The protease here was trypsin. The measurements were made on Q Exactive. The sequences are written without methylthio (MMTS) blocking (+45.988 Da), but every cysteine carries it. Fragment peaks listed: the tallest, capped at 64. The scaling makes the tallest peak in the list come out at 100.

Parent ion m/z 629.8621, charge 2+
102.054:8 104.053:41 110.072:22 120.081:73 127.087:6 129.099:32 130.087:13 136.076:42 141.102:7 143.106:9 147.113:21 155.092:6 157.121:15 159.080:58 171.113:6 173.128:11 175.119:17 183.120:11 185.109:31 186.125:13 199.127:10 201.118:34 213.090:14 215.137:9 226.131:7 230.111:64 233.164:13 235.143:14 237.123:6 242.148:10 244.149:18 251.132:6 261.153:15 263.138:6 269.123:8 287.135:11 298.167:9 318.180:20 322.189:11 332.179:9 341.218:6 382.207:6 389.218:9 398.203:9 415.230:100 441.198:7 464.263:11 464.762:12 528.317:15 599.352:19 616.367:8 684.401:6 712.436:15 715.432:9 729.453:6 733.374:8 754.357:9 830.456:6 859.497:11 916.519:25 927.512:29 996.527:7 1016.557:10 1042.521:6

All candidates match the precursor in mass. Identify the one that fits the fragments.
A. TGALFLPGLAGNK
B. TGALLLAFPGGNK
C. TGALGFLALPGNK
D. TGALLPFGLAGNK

C, TGALGFLALPGNK.

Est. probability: 99%
Identified fragments: y(1) 147.113; y(2) 261.153; y(3) 318.180; y(4) 415.230; y(5) 528.317; y(6) 599.352; y(7) 712.436; y(8) 859.497; y(9) 916.519; b(3) 230.111; y(1)-NH3 130.087; y(4)-NH3 398.203; b(5)-H2O 382.207; int(PGN) 269.123; int(ALGF) 389.218; imm F 120.081